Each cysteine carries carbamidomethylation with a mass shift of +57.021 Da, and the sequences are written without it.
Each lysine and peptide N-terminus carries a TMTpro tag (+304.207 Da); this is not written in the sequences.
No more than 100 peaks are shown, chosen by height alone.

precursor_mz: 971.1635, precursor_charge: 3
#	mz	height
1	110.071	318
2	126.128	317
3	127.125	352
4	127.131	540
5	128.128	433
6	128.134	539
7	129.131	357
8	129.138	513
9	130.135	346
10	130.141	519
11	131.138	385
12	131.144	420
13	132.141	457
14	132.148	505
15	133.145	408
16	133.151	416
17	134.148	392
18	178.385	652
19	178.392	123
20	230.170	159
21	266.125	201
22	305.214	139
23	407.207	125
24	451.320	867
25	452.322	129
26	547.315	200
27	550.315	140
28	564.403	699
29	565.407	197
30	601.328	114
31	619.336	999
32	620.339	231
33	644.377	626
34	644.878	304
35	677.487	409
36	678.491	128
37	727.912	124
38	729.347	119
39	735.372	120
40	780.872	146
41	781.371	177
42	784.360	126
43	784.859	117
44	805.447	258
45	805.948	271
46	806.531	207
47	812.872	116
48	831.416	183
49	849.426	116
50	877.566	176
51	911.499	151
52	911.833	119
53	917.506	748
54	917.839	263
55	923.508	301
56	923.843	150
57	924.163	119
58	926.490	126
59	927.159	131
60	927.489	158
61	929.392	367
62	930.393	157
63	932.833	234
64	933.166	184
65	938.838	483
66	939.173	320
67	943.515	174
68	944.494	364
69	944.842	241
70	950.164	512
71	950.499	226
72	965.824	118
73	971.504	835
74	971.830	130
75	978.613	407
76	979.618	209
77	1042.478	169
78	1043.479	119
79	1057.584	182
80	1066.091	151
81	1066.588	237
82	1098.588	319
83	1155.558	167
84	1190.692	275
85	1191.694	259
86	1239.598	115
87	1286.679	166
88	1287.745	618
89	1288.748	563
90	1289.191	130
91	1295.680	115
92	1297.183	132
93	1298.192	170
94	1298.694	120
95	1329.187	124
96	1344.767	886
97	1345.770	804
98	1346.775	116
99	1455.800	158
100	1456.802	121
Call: GSTS[Phospho]PDLLM[Oxidation]HQGPPDTAEIIK (confidence 0.98)
Formula: C111[13C]14H206N27[15N]4O43PS; Monoisotopic mass: 2910.4695 Da; Share of listed intensity explained: 68%; Precursor neutral mass: 2910.469 Da; Order not shown by the fragments: G1-T3, S4-D6, H10-Q11, P14-D15
Explained peaks: 110.07: H immonium, 126.13: tag reporter, 127.13: tag reporter, 127.13: tag reporter, 128.13: tag reporter, 128.13: tag reporter, 129.13: tag reporter, 129.14: tag reporter, 130.14: tag reporter, 130.14: tag reporter, 131.14: tag reporter, 131.14: tag reporter, 132.14: tag reporter, 132.15: tag reporter, 133.15: tag reporter, 133.15: tag reporter, 134.15: tag reporter, 266.13: int(HQ), 305.21: intact tag, 451.32: y1, 452.32: y1+i, 550.32: b3, 564.40: y2, 565.41: y2+i, 619.34: b4-H3PO4, 620.34: b4-H3PO4+i, 644.38: y9(2+), 644.88: y9(2+)+i, 677.49: y3, 678.49: y3+i, 727.91: y11-H2O(2+), 735.37: b11-H3PO4(2+), 784.36: b11(2+), 784.86: b11(2+)+i, 805.45: y12(2+), 805.95: y12(2+)+i, 806.53: y4, 812.87: b12(2+), 831.42: b6-H3PO4, 877.57: y5, 929.39: b6, 930.39: b6+i, 944.49: b7-H3PO4, 978.61: y6, 979.62: y6+i, 1042.48: b7, 1043.48: b7+i, 1057.58: b8-H3PO4, 1155.56: b8, 1190.69: y8, 1191.69: y8+i, 1287.75: y9, 1288.75: y9+i, 1344.77: y10, 1345.77: y10+i, 1346.78: y10+2i, 1455.80: y11-NH3, 1456.80: y11-NH3+i

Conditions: Organism(s): Mus musculus. Sample details: strain: Collaborative Cross strains (mixed in multiplex); material: kidney; treatment: fasted 6 hours; extract: Fe-NTA phosphopeptide enrichment; multiplexed samples: male and female mice of 58 Collaborative Cross strains plus pooled reference. Cleaved with trypsin. Precursors were fragmented using HCD.